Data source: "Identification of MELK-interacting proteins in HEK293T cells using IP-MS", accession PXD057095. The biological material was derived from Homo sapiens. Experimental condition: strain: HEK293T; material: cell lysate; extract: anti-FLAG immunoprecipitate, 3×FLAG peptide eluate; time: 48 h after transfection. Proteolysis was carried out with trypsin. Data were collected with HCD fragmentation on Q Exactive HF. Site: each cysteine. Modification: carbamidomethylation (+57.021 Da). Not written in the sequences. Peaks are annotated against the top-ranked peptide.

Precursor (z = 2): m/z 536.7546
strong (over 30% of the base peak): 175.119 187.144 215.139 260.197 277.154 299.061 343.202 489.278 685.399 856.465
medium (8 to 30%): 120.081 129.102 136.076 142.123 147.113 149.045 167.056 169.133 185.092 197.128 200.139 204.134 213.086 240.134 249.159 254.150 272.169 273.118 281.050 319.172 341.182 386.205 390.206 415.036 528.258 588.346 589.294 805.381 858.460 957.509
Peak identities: 175.12 [y1], 319.17 [y3], 805.38 [y8], 240.13 [a3]
Proposed peptide: D[-18.0106]GLGSDNIGSR - long shot, 35%
Observed mass: 1071.495 Da